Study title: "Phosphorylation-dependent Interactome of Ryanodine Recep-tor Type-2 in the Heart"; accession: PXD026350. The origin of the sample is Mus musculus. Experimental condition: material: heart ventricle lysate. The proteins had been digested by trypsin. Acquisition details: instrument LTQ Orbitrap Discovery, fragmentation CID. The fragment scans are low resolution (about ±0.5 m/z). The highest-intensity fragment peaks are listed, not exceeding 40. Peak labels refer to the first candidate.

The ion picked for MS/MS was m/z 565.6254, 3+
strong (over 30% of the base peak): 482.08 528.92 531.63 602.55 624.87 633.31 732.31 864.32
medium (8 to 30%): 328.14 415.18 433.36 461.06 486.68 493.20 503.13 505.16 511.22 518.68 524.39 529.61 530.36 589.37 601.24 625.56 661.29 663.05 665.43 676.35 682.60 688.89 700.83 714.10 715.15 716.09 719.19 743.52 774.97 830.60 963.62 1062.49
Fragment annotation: 633.31 [y6] | 732.31 [y7] | 602.55 [b4] | 864.32 [b6] | 963.62 [b7] | 482.08 [b7²⁺] | 1062.49 [b8] | 531.63 [b8²⁺] | 774.97 [b13²⁺]
Interpretation: [Carbamidomethyl]-RQFIFDVVNEGGEK (long shot, 35%)
Precursor neutral mass: 1693.854 Da